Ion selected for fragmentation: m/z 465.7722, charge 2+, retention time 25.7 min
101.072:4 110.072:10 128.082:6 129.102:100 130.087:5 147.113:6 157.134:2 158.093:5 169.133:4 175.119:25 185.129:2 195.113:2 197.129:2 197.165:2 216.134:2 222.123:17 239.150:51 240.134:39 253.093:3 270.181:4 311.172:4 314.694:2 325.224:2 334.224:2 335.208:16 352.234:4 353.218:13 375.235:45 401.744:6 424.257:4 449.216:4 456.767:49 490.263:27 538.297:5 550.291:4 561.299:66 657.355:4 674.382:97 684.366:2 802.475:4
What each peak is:
y1: 175.119
y3: 375.235
y4: 490.263
y5: 561.299
y6: 674.382
y7: 802.475
y7^2: 401.744
y1-NH3: 158.093
y6-NH3: 657.355
b2-H2O: 239.150
b2-NH3: 240.134
b3-H2O: 352.234
b3-NH3: 353.218
b4-NH3: 424.257
b5-H2O: 538.297
a1: 101.072
prec-H2O^2: 456.767
LA-CO internal: 157.134
LA internal: 185.129
Top hit: QKLADSLR (0.99)
Calculated monoisotopic mass: 929.5294 Da | Error: +0.4 ppm | Explained intensity: 69% | Bond coverage: 6 of 7 | Protein match: Spectrin alpha chain, non-erythrocytic 1 (SPTAN1, Q13813) | Stretches of unproven order: S6-L7

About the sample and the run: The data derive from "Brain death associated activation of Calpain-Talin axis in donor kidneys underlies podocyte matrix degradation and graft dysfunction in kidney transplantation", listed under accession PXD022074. The sample analysed here came from Homo sapiens. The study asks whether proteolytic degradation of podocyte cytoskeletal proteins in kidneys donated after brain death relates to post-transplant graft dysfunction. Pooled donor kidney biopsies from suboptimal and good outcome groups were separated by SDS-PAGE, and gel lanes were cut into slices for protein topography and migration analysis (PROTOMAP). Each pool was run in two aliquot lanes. The sample: run type: fraction series; material: kidney cortex biopsy, pooled; fraction: gel slice 04. Peptides were produced with trypsin as the protease. Analysis was carried out on Q Exactive HF.